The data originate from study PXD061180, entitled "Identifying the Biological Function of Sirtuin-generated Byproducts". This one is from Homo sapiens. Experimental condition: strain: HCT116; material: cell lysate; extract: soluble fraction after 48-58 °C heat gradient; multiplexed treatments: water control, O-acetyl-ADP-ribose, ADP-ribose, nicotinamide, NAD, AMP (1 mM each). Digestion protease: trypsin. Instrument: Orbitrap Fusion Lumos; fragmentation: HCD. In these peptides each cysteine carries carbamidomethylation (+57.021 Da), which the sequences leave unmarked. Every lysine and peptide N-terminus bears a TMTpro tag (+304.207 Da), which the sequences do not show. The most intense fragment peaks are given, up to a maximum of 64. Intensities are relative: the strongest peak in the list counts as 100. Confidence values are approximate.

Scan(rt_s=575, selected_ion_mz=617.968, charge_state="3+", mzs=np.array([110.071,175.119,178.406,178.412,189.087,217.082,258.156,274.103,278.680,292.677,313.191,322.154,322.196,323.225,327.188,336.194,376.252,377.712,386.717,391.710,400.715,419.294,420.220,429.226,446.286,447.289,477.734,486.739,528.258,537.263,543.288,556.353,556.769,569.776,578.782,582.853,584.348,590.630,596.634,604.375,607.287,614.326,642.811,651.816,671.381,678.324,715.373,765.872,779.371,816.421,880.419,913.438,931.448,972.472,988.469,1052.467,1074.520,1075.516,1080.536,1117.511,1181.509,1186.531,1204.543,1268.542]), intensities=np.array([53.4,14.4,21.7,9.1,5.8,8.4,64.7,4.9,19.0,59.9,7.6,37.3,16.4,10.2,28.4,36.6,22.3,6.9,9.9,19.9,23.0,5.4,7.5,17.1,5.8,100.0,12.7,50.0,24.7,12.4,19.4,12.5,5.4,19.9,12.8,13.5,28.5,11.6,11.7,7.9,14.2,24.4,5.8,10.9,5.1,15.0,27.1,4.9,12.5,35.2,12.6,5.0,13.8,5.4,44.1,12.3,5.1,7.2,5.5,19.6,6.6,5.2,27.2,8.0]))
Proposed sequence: AAHSEGN(deam)TTAGLDM(ox)R
How sure: 99%
Intensity explained: 84% | Bond coverage: 13 of 14 | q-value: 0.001 | Order taken from the database: L12-D13
Fragment assignments:
y1	175.119
y2	322.154
y5	607.287
y6	678.324
y7	779.371
y8	880.419
y10	1052.467
y11	1181.509
y12	1268.542
b1	376.252
b2	447.289
b3	584.348
b3²⁺	292.677
b4	671.381
b4²⁺	336.194
b5²⁺	400.715
b6²⁺	429.226
b7	972.472
b7²⁺	486.739
b8²⁺	537.263
b11²⁺	651.816
b13²⁺	765.872
y2-CH4SO	258.156
y5-CH4SO	543.288
y6-CH4SO	614.326
y7-CH4SO	715.373
y8-CH4SO	816.421
y9-CH4SO	931.448
y10-CH4SO	988.469
y11-CH4SO	1117.511
y12-CH4SO	1204.543
b4-H2O²⁺	327.188
b5-H2O²⁺	391.710
b6-H2O²⁺	420.220
b7-H2O²⁺	477.734
b8-H2O²⁺	528.258
b9-H2O²⁺	578.782
b11-H2O²⁺	642.811
a2	419.294
a3	556.353
prec-CH4SO³⁺	596.634
int. SE-CO	189.087
int. SE	217.082
int. SEG	274.103
imm H	110.071